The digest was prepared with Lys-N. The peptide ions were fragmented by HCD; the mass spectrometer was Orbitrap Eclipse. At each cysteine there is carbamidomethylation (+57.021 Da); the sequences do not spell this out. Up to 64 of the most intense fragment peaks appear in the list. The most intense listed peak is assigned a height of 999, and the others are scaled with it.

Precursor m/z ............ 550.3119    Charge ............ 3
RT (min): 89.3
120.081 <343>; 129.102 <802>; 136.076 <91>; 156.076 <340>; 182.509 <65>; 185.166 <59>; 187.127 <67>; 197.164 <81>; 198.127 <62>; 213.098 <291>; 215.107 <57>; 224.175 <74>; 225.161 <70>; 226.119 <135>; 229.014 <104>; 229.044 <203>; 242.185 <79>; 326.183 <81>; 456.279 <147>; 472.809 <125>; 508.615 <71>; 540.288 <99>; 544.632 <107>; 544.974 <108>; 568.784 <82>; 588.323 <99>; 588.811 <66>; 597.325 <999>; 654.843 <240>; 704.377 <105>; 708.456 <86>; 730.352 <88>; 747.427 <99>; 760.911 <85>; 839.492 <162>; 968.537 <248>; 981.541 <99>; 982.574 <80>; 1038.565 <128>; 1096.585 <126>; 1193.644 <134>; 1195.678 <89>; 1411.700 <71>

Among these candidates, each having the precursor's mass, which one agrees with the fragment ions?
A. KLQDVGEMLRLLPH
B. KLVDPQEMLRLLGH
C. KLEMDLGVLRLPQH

B: KLVDPQEMLRLLGH. Count of matched b and y ions: 5 for A, 15 for B and 5 for C.

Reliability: 99%
Fragment ions:
| m/z | ion |
|---|---|
| 156.076 | y1+ |
| 213.098 | y2+ |
| 224.175 | b2-H2O+ |
| 225.161 | b2-NH3+ |
| 226.119 | internal PQ |
| 242.185 | b2+ |
| 326.183 | y3+ |
| 456.279 | b4+ |
| 540.288 | y9-NH3++ |
| 544.632 | precursor-NH3+++ |
| 588.323 | y10-H2O++ |
| 588.811 | y10-NH3++ |
| 597.325 | y10++ |
| 654.843 | y11++ |
| 704.377 | y12++ |
| 708.456 | y6+ |
| 747.427 | b13++ |
| 760.911 | y13++ |
| 839.492 | y7+ |
| 968.537 | y8+ |
| 1096.585 | y9+ |
| 1193.644 | y10+ |